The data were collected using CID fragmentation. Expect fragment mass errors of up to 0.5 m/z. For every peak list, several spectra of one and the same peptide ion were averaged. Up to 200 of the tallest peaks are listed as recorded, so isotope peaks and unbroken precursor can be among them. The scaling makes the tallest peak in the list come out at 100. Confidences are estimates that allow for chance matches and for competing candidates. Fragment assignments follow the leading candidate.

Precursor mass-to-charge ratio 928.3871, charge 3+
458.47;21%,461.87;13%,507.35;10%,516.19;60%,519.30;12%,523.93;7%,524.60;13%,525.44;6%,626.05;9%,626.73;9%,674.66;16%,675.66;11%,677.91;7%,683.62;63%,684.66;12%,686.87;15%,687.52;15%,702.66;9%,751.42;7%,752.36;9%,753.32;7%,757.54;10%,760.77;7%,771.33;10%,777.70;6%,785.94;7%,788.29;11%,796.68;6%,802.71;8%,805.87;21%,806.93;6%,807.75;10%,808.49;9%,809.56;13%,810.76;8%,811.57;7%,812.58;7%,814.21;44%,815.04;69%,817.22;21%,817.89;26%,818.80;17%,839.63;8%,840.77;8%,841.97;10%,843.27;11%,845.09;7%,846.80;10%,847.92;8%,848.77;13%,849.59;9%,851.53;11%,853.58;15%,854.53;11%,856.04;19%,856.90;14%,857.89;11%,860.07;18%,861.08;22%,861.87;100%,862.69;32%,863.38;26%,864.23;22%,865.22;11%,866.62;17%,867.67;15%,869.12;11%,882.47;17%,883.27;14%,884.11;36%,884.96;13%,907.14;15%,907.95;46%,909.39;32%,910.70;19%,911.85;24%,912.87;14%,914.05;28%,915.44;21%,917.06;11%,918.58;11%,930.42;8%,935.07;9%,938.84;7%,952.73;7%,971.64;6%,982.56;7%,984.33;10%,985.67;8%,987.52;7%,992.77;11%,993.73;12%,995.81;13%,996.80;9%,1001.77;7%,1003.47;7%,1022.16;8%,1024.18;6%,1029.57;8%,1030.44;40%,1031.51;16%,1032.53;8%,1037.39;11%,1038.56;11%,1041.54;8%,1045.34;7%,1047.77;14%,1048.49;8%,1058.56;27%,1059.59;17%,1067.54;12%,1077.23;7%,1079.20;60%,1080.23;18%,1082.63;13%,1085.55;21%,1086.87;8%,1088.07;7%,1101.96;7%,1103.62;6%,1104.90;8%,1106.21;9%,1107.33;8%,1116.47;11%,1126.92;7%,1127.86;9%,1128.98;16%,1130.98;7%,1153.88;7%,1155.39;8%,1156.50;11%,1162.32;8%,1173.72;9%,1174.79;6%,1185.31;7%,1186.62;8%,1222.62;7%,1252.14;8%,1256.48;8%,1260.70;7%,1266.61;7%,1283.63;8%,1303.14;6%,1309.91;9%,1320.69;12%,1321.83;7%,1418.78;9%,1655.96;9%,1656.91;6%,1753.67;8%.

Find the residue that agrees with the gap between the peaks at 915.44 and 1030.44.
The gap comes to 115.00. The residue that fits is aspartate (D), residue mass 115.03.

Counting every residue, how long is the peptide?
The peptide is 24 residues long.

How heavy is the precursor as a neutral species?
M = (m/z − 1.00728) × 3 = 2782.139 Da.

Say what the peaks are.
[(458.47, "b8++"), (516.19, "b9++"), (626.05, "b11++"), (683.62, "b12++"), (814.21, "b14++"), (848.77, "y14++"), (915.44, "b8"), (935.07, "y16++ or b17-H3PO4++"), (992.77, "y17++ or b18-H3PO4++"), (1030.44, "b9"), (1031.51, "b9 M+1"), (1041.54, "b18++"), (1058.56, "y10-H3PO4"), (1059.59, "y10-H3PO4 M+1"), (1106.21, "b19++"), (1130.98, "y20++"), (1156.50, "y10"), (1173.72, "y11-H3PO4"), (1174.79, "y11-H3PO4 M+1"), (1260.70, "y23-H3PO4++"), (1309.91, "y23++"), (1320.69, "y12-H3PO4"), (1321.83, "y12-H3PO4 M+1"), (1418.78, "y12")]

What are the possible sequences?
{"[Dimethyl]-HRSNGYGDDGYDFDGS[Phospho]DDEIATLK[Dimethyl]": "high, 95%"}

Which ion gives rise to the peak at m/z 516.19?
m/z 516.19 is due to b9++, that is, the first 9 residues (HRSNGYGDD), charge 2+.

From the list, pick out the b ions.
b8, b9, b11, b12, b14, b18 and b19.

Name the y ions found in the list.
y10, y12, y14, y20 and y23.